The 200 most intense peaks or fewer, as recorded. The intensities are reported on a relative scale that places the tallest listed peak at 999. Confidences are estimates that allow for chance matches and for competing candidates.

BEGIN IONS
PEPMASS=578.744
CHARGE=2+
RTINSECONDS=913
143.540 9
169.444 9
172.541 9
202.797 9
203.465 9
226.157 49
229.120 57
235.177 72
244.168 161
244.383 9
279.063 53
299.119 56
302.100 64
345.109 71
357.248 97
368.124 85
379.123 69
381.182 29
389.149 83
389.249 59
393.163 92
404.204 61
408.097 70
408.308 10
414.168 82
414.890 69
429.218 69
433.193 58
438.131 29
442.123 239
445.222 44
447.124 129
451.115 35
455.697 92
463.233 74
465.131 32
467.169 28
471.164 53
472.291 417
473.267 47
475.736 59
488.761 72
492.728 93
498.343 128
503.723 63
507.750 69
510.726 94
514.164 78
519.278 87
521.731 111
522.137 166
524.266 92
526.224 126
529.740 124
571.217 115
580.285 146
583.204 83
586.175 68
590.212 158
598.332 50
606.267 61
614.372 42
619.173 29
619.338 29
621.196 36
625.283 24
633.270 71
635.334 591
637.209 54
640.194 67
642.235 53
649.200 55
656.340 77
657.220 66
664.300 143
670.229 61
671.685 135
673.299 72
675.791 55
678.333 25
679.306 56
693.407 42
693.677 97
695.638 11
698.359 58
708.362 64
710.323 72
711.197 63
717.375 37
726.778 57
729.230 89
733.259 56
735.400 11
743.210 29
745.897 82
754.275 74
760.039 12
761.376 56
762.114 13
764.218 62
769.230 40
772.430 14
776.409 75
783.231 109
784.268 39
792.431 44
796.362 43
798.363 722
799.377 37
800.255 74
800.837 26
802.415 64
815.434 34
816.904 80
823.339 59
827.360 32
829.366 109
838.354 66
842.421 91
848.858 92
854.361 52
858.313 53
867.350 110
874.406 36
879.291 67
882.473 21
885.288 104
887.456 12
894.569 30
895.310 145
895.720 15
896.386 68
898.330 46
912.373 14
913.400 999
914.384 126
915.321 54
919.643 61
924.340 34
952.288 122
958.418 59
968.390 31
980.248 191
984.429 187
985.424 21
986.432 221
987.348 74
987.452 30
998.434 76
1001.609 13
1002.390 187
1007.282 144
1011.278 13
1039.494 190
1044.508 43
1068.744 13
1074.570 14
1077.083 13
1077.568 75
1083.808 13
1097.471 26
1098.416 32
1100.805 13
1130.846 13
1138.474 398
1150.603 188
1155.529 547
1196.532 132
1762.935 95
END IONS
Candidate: GDADM[Dioxidation]YDLPK, 90%
Modified residues: dioxidation on M5; Molecular formula: C48H73N11O20S; Intensity explained: 23%; Backbone bonds with an ion: 6 of 9; Source protein: Emerin (EMD, P50402); Protein positions: 69-78; Organism: Homo sapiens; Measured neutral mass: 1155.473 Da
Fragment ions:
226.157	y2-H2O
244.168	y2
302.100	int(DAD)
357.248	y3
465.131	int(DADM[Dioxidation])
492.728	y8^2+
635.334	y5
798.363	y6
800.255	b7
895.310	b8-H2O
896.386	y7-NH3
913.400	y7
984.429	y8
985.424	y8 isotope

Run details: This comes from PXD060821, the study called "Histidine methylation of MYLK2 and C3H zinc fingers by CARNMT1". Species in the dataset: Caenorhabditis elegans and Homo sapiens. Sample details: strain: Flp-In T-REx 293 (HEK293-derived). Cleaved with trypsin. These spectra were measured on timsTOF Pro.